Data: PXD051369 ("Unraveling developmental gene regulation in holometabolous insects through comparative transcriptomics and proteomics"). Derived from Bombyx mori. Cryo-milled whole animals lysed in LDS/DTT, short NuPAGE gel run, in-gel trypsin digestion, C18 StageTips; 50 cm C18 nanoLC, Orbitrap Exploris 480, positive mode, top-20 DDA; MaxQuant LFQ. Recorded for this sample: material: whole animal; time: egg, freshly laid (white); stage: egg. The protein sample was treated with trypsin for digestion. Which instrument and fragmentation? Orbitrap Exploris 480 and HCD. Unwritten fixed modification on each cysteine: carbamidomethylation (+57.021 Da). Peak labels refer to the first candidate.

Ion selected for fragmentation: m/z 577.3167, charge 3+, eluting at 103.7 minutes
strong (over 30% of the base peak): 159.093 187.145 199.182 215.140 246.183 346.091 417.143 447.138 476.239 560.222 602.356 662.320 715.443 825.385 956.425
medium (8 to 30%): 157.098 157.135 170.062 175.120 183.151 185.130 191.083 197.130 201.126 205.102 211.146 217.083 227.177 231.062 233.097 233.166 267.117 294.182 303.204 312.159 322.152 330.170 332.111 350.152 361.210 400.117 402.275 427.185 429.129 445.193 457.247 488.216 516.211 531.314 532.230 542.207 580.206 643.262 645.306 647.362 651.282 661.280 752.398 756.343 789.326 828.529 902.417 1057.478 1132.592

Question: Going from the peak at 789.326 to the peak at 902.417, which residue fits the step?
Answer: Measured gap 113.091 versus residue mass 113.084: a match to leucine or isoleucine (L/I).

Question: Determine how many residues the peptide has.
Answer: 16 residues long.

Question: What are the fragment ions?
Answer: 246.183: y(2), 602.356: y(6), 715.443: y(7), 643.262: b(6)-NH3, 902.417: b(8), 789.326: b(7), 303.204: y(3), 828.529: y(8), 402.275: y(4), 531.314: y(5)

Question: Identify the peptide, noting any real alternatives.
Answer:
1. DSKDVDELLIAEVGVK (prob. 0.99)
Another precursor seems to contribute: ITDDDLTMYWDDVK (3+), giving 215.140: b(2), 330.170: b(3), 361.210: y(3), 445.193: b(4), 476.239: y(4), 560.222: b(5), 662.320: y(5), 825.385: y(6), 956.425: y(7), 1057.478: y(8)